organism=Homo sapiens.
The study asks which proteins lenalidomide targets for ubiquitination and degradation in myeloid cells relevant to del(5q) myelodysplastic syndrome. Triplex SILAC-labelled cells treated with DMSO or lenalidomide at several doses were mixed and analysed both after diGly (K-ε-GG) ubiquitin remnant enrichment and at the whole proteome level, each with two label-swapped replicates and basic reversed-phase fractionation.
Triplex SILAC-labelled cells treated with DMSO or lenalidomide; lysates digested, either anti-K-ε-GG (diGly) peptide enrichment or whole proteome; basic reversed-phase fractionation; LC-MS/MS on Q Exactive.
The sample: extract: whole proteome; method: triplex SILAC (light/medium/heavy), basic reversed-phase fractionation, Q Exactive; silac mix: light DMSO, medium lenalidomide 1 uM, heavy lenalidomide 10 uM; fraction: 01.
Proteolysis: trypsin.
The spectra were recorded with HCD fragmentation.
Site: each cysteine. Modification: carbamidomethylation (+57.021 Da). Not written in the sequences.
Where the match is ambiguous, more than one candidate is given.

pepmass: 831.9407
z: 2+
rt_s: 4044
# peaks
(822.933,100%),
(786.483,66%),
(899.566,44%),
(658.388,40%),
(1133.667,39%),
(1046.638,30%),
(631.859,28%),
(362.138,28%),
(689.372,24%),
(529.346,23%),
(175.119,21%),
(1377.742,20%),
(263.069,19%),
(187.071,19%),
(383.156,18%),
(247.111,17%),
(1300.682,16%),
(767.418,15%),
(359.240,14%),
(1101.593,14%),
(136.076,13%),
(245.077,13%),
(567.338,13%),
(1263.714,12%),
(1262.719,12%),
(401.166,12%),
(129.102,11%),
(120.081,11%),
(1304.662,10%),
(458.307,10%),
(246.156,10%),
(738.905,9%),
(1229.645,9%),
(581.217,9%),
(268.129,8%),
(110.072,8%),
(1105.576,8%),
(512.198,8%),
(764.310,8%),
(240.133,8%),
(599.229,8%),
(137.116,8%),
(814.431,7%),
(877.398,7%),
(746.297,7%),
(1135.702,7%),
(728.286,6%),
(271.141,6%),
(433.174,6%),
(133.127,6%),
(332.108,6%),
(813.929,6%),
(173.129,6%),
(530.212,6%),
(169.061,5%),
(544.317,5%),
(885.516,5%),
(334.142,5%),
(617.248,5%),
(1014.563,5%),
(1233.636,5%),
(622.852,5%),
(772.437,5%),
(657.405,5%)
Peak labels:
  120.08 Imm-F
  169.06 b2-H2O
  175.12 y1
  187.07 b2
  245.08 internal DE
  246.16 y2
  268.13 b3-H2O
  332.11 internal DES
  359.24 y3
  383.16 b4-H2O
  401.17 b4
  458.31 y4
  512.20 b5-H2O
  529.35 y5
  530.21 b5
  567.34 y10^2+
  599.23 b6-H2O
  622.85 y11-H2O^2+
  631.86 y11^2+
  658.39 y6
  689.37 y12^2+
  738.91 y13^2+
  746.30 b7-H2O
  764.31 b7
  767.42 y14^2+
  786.48 y7
  822.93 parent-H2O^2+
  877.40 b8
  899.57 y8
  1046.64 y9
  1133.67 y10
  1262.72 y11
  1263.71 y11 13C
  1377.74 y12
Match: EGVDESFIKEAVLAR (very high)
Mods: none | Formula: C73H119N19O25 | Monoisotopic mass: 1661.8625 Da | Mass error: +2.6 ppm | Share of listed intensity explained: 71% | Observed mass: 1661.867 Da